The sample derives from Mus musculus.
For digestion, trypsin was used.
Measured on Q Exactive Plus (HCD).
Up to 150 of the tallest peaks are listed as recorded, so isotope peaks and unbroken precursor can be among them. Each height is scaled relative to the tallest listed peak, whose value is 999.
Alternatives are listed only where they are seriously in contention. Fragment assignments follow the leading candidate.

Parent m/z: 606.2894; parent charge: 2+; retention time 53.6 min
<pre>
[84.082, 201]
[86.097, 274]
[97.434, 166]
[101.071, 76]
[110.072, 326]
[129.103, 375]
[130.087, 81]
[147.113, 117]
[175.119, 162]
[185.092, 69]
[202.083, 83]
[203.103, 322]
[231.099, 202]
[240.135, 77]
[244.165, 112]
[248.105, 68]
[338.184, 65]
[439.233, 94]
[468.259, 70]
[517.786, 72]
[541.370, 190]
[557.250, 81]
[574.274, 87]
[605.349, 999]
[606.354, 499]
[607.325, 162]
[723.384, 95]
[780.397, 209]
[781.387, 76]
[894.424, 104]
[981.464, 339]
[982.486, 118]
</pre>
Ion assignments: 175.119 is y_1 +R, 338.184 is y_2 +Y, 439.233 is y_3 +T, 723.384 is y_6 +GQV, 780.397 is y_7 +G, 981.464 is y_9 +SN, 231.099 is b_2 +TE, 203.103 is a_2, 101.071 is immonium Q
Leading candidate: TESNGGQVTYR, very strong
Mods: none | Calculated mass: 1210.5578 Da | Intensity explained: 26% | Backbone bonds with an ion: 6 of 10 | Species: Mus musculus | Order not fixed by the main ion series: T1-E2, S3-N4, G6-V8